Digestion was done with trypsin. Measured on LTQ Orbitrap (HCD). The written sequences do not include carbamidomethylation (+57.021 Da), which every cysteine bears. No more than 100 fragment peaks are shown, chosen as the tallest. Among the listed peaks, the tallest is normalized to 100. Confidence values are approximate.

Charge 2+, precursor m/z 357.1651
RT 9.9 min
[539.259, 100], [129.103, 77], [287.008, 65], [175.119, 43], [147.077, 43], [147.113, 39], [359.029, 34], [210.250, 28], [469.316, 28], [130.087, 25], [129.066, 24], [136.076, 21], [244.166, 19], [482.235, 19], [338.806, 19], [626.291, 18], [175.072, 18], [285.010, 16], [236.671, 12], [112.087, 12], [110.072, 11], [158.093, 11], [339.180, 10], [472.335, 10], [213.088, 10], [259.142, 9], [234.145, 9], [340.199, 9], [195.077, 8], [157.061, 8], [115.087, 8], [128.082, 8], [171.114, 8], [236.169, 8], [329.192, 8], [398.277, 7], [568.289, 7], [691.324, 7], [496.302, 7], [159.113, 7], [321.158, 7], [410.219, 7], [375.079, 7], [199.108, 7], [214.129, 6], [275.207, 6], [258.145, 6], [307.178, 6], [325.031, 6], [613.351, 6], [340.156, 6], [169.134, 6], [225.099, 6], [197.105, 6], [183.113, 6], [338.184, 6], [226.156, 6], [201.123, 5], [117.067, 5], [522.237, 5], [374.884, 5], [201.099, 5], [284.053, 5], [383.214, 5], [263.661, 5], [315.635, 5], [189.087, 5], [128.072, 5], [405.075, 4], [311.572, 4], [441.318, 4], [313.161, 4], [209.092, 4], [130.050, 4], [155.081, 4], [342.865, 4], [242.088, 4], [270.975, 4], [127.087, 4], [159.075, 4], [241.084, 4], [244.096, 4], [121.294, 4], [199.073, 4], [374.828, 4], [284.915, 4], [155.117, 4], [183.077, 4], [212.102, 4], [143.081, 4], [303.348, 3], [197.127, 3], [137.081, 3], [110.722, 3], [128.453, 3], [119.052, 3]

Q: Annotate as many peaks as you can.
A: {"y5": 539.259, "y1": 175.119, "a2": 147.077, "imm. Y": 136.076, "y4": 482.235, "y6": 626.291, "b2": 175.072, "imm. R-NH3": 112.087, "y1-NH3": 158.093, "b2-H2O": 157.061, "y2-NH3": 321.158, "y2": 338.184, "y5-NH3": 522.237, "imm. Y 13C": 137.081}

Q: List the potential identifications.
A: SSGGSYR, 0.95

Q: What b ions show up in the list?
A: b2.

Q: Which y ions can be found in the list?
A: y1, y2, y4, y5 and y6.

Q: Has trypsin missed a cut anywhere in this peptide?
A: Count: 0.